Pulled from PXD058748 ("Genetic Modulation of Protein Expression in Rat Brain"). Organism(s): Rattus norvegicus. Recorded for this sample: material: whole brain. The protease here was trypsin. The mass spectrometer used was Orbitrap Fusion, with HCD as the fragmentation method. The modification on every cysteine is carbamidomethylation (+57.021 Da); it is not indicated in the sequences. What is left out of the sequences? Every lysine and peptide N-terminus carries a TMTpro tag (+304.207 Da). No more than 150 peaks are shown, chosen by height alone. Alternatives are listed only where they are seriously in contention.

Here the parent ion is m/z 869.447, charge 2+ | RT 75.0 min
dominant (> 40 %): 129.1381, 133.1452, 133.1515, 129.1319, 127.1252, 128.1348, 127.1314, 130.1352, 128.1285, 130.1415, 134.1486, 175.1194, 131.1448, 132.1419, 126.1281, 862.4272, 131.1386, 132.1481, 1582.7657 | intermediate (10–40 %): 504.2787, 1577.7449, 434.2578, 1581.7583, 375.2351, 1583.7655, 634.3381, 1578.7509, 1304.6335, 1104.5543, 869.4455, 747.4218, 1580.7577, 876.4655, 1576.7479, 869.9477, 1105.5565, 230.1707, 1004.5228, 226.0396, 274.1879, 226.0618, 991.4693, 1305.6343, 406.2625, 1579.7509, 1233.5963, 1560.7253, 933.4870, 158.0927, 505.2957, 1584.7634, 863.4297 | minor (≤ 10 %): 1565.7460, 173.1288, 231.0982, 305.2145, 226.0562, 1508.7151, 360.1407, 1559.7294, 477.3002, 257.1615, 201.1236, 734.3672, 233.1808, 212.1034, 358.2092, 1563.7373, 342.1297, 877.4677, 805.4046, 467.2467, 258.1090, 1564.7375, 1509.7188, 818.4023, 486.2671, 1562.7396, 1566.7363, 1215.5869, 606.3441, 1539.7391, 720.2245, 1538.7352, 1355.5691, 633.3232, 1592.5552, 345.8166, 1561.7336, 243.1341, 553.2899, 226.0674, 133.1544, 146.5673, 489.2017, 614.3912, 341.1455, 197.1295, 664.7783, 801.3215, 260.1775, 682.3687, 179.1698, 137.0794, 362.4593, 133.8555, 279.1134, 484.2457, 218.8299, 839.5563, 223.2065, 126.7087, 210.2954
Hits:
- EAELEGATEETVR (almost certain, 99%)
Modified residues: only the fixed ones
Formula: C66[13C]7H121N17[15N]2O29
Monoisotopic mass: 1736.8753 Da
Matched intensity: 81%
Protein: Methylthioribose-1-phosphate isomerase (Mri1, Q5HZE4)
Location: 110-122
Organism: Rattus norvegicus
Observed mass: 1736.879 Da
What each peak is:
* 129.1381 = reporter ion
* 133.1452 = reporter ion
* 133.1515 = reporter ion
* 129.1319 = reporter ion
* 127.1252 = reporter ion
* 128.1348 = reporter ion
* 127.1314 = reporter ion
* 130.1352 = reporter ion
* 128.1285 = reporter ion
* 130.1415 = reporter ion
* 134.1486 = reporter ion
* 175.1194 = y1
* 131.1448 = reporter ion
* 132.1419 = reporter ion
* 126.1281 = reporter ion
* 862.4272 = y8
* 131.1386 = reporter ion
* 132.1481 = reporter ion
* 504.2787 = y4
* 434.2578 = b1
* 375.2351 = y3
* 634.3381 = b3
* 1304.6335 = y12
* 1104.5543 = y10
* 869.4455 = precursor^2+
* 747.4218 = b4
* 876.4655 = b5
* 869.9477 = precursor^2+ iso1
* 1105.5565 = y10 iso1
* 1004.5228 = b7
* 274.1879 = y2
* 991.4693 = y9
* 1305.6343 = y12 iso1
* 406.2625 = a1
* 1233.5963 = y11
* 933.4870 = b6
* 158.0927 = y1-NH3
* 505.2957 = b2
* 863.4297 = y8 iso1
* 173.1288 = internal-TV-CO
* 231.0982 = internal-TE
* 305.2145 = whole tag
* 360.1407 = internal-TEE
* 477.3002 = a2
* 257.1615 = y2-NH3
* 201.1236 = internal-TV
* 734.3672 = y6
* 358.2092 = y3-NH3
* 342.1297 = internal-TEE-H2O
* 877.4677 = b5 iso1
* 805.4046 = y7
* 258.1090 = internal-EGA
* 486.2671 = y4-H2O
* 1215.5869 = y11-H2O
* 606.3441 = a3
* 633.3232 = y5
* 243.1341 = internal-EL
* 133.1544 = reporter ion